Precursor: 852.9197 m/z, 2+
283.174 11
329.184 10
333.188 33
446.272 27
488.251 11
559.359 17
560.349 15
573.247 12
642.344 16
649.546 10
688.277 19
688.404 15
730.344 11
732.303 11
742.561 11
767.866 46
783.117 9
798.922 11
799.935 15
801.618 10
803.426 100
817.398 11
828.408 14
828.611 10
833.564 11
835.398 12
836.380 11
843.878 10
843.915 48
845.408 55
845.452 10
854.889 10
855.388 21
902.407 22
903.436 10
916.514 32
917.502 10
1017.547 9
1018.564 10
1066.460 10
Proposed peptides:
- GLGTDEDTLN[Deamidated]EILASR, firm
Mods: deamidation on N10
Cleavages seen: 10 of 15
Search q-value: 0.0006
Neutral mass: 1703.825 Da
What each peak is: [(329.184, "b4"), (333.188, "y3"), (446.272, "y4"), (559.359, "y5"), (573.247, "b6"), (688.277, "b7"), (688.404, "y6"), (730.344, "y13-H2O^2"), (767.866, "y14^2"), (803.426, "y7"), (843.915, "parent-H2O^2"), (902.407, "b9"), (916.514, "y8"), (1017.547, "y9")]

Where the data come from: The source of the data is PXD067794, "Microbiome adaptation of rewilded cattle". The sample is from Bos taurus. Recorded for this sample: material: feces; setting: rewilded free-ranging herd, forest and coastal foraging; extract: microbial cell protein, in-gel tryptic digest. Proteins were cut into peptides with trypsin. Acquired on timsTOF Pro.